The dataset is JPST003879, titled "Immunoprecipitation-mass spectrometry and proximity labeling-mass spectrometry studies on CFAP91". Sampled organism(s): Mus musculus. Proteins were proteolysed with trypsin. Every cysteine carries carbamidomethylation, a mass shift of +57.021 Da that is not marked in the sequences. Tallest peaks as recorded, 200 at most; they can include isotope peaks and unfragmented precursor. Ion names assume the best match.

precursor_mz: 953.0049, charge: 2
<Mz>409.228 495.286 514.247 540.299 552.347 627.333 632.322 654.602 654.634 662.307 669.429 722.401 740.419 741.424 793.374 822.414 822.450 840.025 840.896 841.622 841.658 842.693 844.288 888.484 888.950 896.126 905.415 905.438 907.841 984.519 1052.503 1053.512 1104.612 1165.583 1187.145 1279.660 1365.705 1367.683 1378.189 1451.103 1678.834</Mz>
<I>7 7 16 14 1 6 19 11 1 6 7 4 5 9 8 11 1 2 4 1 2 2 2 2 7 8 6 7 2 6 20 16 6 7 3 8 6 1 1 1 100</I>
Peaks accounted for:
514.25 → PESSI internal
540.30 → b5
627.33 → b6
632.32 → y5
722.40 → b7-18
740.42 → b7
905.44 → y7
1052.50 → y8
1053.51 → y8 M+1
1165.58 → y9
1365.71 → y11
1678.83 → y14
Hits:
- ILPESSILFLCDLQEK, 0.90
Formula: C86H141N19O27S
Precursor mass error: -0.7 ppm
Share of listed intensity explained: 63%
Bonds covered: 7 of 15
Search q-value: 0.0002
Protein: Isochorismatase domain-containing protein 2A (Isoc2a, P85094)
Organism: Mus musculus
Observed mass: 1903.995 Da